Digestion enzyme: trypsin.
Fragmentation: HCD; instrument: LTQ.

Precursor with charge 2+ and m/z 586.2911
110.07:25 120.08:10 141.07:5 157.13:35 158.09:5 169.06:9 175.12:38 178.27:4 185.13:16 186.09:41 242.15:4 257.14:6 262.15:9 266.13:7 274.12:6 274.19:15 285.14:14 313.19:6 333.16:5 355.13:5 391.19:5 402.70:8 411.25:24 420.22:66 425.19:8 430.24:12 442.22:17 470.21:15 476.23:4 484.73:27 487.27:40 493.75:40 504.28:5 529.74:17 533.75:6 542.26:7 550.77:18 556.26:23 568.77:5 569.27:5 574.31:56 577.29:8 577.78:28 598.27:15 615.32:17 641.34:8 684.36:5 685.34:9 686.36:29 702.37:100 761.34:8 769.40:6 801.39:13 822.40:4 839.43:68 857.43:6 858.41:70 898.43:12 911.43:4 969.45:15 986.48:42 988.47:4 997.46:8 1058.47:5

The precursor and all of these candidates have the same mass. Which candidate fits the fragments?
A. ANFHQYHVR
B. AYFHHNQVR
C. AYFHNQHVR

A, sequence ANFHQYHVR. Matches among the b and y ions: 15 for A, 4 for B and 6 for C.

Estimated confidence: almost certain, 99%
Peaks accounted for: 110.07 = imm H | 120.08 = imm F | 158.09 = a2 | 169.06 = b2-NH3 | 175.12 = y1 | 186.09 = b2 | 257.14 = FH-CO internal | 266.13 = HQ internal | 274.19 = y2 | 285.14 = FH internal | 333.16 = b3 | 411.25 = y3 | 420.22 = y6++ | 442.22 = a4 | 470.21 = b4 | 493.75 = y7++ | 542.26 = y8-NH3++ | 550.77 = y8++ | 574.31 = y4 | 577.29 = parent-H2O++ | 577.78 = parent-NH3++ | 598.27 = b5 | 685.34 = y5-NH3 | 702.37 = y5 | 761.34 = b6 | 822.40 = y6-NH3 | 839.43 = y6 | 997.46 = b8